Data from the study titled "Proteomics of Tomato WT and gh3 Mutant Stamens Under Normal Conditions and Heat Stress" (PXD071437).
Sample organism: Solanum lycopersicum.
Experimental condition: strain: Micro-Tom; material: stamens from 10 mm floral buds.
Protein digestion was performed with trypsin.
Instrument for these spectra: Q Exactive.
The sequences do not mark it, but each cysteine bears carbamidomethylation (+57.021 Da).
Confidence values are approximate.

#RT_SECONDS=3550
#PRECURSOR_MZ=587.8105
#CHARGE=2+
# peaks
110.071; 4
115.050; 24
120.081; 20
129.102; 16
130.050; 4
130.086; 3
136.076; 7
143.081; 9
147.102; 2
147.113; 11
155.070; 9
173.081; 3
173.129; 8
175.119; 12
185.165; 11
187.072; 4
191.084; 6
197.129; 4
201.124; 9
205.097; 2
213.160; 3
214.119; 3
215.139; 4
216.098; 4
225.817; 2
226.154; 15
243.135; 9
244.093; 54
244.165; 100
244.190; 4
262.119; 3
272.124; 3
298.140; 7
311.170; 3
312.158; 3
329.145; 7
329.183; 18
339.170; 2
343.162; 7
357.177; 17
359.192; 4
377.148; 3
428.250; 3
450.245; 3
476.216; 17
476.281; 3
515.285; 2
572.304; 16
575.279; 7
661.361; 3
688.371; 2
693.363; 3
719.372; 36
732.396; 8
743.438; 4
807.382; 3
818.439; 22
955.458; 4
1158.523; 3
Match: GGELVFGGVDPK
Certainty: 65%
Other contenders: GGEIVFGGVDPK, probability 35%
Observed mass: 1173.606 Da
Matched peaks (top candidate):
- b2, 115.05
- Imm-F, 120.08
- y1-H2O, 129.10
- y1-NH3, 130.09
- y1, 147.11
- internal LV-CO, 185.17
- internal GE, 187.07
- internal FG, 205.10
- internal LV, 213.16
- internal GGV, 214.12
- internal EL-CO, 215.14
- a3, 216.10
- y2-H2O, 226.15
- internal EL, 243.14
- b3, 244.09
- y2, 244.17
- internal FGG, 262.12
- internal GVD, 272.12
- internal VDP, 312.16
- internal GGVD, 329.15
- a4, 329.18
- b4-H2O, 339.17
- b4, 357.18
- y3, 359.19
- y5, 515.29
- y6, 572.30
- y7, 719.37
- y8, 818.44